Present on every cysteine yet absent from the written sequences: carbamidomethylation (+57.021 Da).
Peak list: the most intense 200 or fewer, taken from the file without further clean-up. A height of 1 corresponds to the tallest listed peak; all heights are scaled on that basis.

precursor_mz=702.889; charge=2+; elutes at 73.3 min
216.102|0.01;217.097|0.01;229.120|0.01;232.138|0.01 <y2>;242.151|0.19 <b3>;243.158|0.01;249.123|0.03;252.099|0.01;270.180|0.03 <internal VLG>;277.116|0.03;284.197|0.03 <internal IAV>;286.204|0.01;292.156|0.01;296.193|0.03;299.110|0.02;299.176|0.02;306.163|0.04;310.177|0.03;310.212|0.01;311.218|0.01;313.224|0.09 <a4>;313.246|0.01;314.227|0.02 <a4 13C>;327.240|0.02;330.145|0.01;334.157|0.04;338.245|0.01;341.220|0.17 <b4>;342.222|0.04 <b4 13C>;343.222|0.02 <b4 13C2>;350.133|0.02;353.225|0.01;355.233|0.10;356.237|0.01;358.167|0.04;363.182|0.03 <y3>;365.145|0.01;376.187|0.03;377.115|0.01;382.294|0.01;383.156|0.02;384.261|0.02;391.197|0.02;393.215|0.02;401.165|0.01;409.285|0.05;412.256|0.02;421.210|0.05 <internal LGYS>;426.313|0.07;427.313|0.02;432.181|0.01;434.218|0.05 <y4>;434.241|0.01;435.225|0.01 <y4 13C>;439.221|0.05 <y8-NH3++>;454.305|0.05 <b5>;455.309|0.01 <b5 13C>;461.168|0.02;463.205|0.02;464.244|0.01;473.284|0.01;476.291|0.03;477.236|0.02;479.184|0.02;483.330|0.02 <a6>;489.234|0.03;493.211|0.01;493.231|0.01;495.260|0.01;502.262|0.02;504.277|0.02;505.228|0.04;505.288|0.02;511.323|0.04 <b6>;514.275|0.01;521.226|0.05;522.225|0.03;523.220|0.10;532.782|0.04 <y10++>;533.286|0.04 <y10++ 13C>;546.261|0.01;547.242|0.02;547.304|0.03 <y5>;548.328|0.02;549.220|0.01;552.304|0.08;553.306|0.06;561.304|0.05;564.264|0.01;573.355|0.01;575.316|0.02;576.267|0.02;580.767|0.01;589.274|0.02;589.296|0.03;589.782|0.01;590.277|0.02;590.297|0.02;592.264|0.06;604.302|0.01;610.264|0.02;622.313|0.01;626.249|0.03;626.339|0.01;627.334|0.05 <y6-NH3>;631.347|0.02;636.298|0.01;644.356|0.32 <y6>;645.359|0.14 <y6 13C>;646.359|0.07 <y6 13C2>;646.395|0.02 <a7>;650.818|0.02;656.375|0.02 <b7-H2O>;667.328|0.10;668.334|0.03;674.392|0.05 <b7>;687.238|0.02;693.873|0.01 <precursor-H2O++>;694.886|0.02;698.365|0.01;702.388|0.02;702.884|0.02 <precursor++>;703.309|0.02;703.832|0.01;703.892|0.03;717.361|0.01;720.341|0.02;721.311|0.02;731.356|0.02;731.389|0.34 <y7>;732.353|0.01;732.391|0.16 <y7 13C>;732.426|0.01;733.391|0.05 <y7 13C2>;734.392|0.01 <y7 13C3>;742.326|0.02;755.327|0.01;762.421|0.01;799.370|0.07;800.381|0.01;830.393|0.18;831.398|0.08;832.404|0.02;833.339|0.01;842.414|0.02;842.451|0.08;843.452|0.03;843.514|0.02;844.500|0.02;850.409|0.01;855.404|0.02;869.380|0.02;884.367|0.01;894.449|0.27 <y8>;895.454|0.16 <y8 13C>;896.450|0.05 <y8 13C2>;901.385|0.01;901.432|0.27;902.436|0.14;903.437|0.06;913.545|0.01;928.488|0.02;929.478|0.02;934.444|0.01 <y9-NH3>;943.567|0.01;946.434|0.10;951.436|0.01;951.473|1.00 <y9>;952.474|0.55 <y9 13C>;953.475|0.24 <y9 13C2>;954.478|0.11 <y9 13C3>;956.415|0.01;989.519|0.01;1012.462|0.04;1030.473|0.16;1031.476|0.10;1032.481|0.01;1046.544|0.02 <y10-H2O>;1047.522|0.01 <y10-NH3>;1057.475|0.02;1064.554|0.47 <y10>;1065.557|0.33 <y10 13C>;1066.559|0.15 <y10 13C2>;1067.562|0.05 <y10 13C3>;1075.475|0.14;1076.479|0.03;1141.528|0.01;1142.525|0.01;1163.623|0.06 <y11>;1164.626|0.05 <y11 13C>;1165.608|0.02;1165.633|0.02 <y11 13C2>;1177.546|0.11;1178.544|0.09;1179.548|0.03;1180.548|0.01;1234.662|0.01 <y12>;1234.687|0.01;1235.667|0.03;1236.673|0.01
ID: GIAVLGYSPLAMGR - 0.99
Bond coverage: 11 of 13; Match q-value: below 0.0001; Precursor neutral mass: 1403.763 Da

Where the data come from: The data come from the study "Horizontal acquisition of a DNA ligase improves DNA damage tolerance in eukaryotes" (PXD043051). Taxon: Adineta vaga. Sample details: material: whole animal soluble protein extract. Protein cleavage by trypsin. Data were collected on timsTOF Pro.